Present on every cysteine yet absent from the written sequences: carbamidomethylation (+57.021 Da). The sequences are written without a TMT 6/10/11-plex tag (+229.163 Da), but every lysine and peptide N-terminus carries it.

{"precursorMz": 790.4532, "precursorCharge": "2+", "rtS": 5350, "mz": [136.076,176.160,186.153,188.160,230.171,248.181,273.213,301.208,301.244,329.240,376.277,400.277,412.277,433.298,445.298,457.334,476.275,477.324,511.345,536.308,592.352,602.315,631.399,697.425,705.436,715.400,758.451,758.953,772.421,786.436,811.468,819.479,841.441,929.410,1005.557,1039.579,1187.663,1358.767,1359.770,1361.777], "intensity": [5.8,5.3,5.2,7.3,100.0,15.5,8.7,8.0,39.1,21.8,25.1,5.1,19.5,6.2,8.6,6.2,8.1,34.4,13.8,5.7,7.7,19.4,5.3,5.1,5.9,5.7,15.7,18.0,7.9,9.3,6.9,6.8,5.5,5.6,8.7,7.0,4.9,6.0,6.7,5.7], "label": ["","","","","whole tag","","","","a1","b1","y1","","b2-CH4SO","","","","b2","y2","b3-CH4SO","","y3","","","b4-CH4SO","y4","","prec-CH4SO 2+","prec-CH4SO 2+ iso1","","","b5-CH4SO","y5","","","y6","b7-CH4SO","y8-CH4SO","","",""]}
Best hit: VM[Oxidation]VWNLDTK, 99%
Modifications: oxidation on M2
Monoisotopic mass: 1578.8845 Da
Matched intensity: 68%
Bond coverage: 8 of 8
From protein: Coronin-2A (Coro2a, Q8C0P5)
Position in protein: 157-165
Species: Mus musculus
Measured neutral mass: 1578.892 Da

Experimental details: The material is from Mus musculus. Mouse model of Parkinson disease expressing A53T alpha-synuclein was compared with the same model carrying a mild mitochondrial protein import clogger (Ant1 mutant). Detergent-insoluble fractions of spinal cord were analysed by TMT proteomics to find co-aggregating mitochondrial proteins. Triton X-100 insoluble spinal cord fraction, EasyPep trypsin/Lys-C digestion, TMT labelling, pooled, high-pH reversed-phase fractionation into 8 fractions, 135 min nanoLC gradient, Orbitrap Fusion Lumos, MS2 at 50k resolution. Sample details: material: spinal cord, Triton X-100 insoluble fraction; extract: 0.5% Triton X-100 insoluble fraction. The protein sample was treated with trypsin for digestion. Instrument: Orbitrap Fusion Lumos.